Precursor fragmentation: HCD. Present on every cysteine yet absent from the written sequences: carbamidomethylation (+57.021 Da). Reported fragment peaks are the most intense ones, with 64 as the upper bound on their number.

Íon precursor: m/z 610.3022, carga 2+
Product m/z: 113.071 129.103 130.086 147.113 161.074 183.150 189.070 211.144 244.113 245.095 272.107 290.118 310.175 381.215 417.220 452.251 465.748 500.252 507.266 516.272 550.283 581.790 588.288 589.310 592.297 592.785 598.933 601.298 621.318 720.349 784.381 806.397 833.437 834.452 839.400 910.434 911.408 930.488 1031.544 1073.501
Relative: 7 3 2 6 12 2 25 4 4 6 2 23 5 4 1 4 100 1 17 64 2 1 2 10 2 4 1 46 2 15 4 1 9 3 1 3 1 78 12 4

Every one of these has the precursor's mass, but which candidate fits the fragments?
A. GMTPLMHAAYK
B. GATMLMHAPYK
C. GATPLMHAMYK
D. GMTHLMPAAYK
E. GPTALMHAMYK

(A)
Number of matched b and y ions: 19 for A, 5 for B, 5 for C, 14 for D and 5 for E.

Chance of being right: 99%
Explained peaks:
465.748,y8^2
930.488,y8
516.272,y9^2
601.298,precursor-H2O^2
189.070,b2
290.118,b3
507.266,y9-H2O^2
720.349,y6
1031.544,y9
161.074,a2
589.310,y5
833.437,y7
147.113,y1
310.175,y2
381.215,y3
452.251,y4
211.144,PL internal
1073.501,b10
910.434,b9
129.103,y1-H2O
183.150,PL-CO internal
621.318,PLMHAA internal
272.107,b3-H2O
130.086,y1-NH3
550.283,PLMHA internal
581.790,y10^2
500.252,b5
417.220,y7^2
839.400,b8